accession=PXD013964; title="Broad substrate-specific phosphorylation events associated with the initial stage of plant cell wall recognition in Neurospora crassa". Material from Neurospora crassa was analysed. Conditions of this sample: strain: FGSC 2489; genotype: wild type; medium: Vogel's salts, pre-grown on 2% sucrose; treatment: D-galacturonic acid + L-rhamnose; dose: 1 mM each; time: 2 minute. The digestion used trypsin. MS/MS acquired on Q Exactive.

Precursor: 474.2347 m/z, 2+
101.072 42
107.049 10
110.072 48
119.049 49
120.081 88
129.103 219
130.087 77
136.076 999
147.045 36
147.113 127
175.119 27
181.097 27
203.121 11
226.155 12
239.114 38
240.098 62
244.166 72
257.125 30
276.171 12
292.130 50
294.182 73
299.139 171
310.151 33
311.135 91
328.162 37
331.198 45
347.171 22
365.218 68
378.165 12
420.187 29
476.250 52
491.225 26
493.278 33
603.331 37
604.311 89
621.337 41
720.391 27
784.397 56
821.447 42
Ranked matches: {"YYQQAFK": 0.99}
Mods: none | Elemental formula: C46H62N10O12 | Precursor error: -0.0 ppm | Explained intensity: 78% | Bonds covered: 6 of 6 | Precursor neutral mass: 946.455 Da
Identified fragments:
mz,ion
101.072,Imm-Q
120.081,Imm-F
129.103,y1-H2O
130.087,y1-NH3
136.076,Imm-Y
147.113,y1
257.125,int(QQ)
276.171,y2-H2O
292.130,int(YQ)
294.182,y2
299.139,a2
328.162,int(QQA)
347.171,int(QAF)
365.218,y3
420.187,int(YQQ)
476.250,y4-NH3
491.225,int(YQQA)
493.278,y4
604.311,y5-NH3
621.337,y5
784.397,y6